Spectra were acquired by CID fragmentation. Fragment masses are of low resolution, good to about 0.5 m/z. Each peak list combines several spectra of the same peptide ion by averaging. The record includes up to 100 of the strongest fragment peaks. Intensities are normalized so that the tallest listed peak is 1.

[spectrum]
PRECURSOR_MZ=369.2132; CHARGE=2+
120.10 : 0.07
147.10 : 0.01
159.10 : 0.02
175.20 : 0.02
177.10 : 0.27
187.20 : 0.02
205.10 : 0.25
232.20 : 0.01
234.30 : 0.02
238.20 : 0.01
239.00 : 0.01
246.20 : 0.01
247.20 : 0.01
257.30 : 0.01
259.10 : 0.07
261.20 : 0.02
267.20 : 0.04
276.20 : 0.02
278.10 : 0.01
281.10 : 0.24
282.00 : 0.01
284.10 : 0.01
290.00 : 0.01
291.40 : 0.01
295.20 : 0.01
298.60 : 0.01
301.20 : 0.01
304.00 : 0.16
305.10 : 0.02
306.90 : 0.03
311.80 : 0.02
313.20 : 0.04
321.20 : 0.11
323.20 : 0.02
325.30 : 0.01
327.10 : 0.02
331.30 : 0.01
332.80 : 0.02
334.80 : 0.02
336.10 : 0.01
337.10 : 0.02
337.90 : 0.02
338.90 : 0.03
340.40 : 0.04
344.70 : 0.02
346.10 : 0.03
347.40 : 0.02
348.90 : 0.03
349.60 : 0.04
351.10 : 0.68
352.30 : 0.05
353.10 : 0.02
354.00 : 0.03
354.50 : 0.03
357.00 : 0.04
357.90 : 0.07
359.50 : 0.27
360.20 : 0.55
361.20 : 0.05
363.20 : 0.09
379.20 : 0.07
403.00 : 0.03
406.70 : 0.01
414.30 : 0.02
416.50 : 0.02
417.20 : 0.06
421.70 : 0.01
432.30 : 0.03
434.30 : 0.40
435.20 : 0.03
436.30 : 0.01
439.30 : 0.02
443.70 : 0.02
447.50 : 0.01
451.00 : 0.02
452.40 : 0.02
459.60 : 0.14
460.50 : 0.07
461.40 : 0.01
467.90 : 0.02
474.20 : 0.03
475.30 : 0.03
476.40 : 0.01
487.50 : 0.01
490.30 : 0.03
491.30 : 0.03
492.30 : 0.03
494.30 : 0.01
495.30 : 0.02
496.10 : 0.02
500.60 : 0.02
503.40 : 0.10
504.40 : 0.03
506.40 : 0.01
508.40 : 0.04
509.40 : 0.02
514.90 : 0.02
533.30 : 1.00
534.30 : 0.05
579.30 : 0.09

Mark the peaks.
120.10 = immonium F | 177.10 = a2 | 205.10 = b2 | 321.20 = y3 | 360.20 = parent-H2O^2 | 434.30 = y4 | 435.20 = y4 iso1 | 533.30 = y5 | 534.30 = y5 iso1

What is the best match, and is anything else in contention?
GFVLSSK
Match confidence: 98%
Next best: none

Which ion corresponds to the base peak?
The identity of the m/z 533.30 peak is y5: the last 5 residues (VLSSK), charge 1+.

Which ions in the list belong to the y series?
y3, y4 and y5.